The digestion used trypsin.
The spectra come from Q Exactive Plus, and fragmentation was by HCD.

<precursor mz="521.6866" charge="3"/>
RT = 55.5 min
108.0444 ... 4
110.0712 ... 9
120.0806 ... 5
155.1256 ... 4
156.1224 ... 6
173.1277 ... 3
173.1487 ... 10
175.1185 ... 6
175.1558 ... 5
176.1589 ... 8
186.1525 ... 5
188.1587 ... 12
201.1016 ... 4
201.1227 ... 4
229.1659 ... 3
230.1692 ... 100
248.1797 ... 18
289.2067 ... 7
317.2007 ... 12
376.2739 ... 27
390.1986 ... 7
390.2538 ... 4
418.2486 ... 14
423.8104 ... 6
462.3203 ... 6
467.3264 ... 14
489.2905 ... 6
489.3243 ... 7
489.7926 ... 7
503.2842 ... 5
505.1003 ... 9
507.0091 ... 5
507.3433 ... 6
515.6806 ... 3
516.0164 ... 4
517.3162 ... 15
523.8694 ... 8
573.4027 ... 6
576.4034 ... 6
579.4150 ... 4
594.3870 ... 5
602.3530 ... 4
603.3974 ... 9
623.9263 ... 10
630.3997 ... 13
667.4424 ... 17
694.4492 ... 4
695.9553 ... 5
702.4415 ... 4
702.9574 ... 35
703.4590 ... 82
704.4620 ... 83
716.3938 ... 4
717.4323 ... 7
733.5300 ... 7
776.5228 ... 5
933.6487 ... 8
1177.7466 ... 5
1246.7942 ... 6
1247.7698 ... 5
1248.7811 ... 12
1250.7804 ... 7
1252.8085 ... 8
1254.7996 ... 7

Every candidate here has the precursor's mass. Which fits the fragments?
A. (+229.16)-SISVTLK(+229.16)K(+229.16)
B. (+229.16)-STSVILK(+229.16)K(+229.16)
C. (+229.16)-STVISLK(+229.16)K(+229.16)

C - (+229.16)-STVISLK(+229.16)K(+229.16). Ion matches (b and y): 9 for A, 9 for B and 14 for C.

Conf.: confident, 99%
Annotated peaks:
- intact tag, 230.17
- a1, 289.21
- b1, 317.20
- y1, 376.27
- a2, 390.25
- b2, 418.25
- y3++, 423.81
- y4++, 467.33
- a3, 489.32
- p-H2O+++, 515.68
- p-H2O+++ 13C, 516.02
- b3, 517.32
- y5++, 523.87
- y6++, 573.40
- b7++, 594.39
- y7++, 623.93
- b4, 630.40
- b5, 717.43
- y2, 733.53
- y4, 933.65